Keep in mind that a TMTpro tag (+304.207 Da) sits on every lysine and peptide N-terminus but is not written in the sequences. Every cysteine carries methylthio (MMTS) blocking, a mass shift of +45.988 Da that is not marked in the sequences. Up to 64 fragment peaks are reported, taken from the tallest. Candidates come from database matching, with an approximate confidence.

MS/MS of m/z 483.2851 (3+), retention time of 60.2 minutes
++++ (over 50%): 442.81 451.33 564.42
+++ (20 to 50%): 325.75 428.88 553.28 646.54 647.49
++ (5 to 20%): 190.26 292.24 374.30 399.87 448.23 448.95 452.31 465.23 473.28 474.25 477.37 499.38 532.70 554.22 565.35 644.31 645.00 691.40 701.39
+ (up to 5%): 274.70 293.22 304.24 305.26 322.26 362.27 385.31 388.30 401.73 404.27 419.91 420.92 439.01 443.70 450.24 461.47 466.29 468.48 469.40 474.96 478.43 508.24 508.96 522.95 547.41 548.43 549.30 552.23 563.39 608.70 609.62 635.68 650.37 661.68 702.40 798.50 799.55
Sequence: VCPPHLK, 0.99
Precursor error: -0.1 ppm | Share of listed intensity explained: 58% | Cleavages seen: 6 of 6 | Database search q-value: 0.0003 | From protein: Nuclear mitotic apparatus protein 1 (NUMA1, Q14980) | Position in protein: 1929-1935 | Residues whose order the peaks leave open: none
Assigned peaks:
- 325.75: b3++
- 399.87: y4++
- 404.27: b1
- 442.81: b5++
- 448.23: y5++
- 451.33: y1
- 452.31: y1 M+1
- 477.37: precursor-H2O+++
- 499.38: b6++
- 553.28: b2
- 554.22: b2 M+1
- 564.42: y2
- 565.35: y2 M+1
- 650.37: b3
- 701.39: y3
- 702.40: y3 M+1
- 798.50: y4
- 799.55: y4 M+1

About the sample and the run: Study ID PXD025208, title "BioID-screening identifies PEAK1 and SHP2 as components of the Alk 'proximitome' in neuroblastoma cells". The material is from Homo sapiens. Streptavidin pull-down of biotinylated proteins, on-bead LysC/trypsin digestion, TMTpro 16-plex labelling, high-pH reversed-phase fractionation into 5 fractions; nanoLC C18 on Orbitrap Fusion Lumos, SPS-MS3 reporter quantitation. Sample conditions: strain: neuroblastoma cell line expressing inducible ALK-BirA*; material: cells; extract: streptavidin pull-down of biotinylated proteins. The protein sample was treated with trypsin for digestion. Spectra were recorded on Orbitrap Fusion Lumos using CID fragmentation. Fragment masses are of low resolution, good to about 0.5 m/z.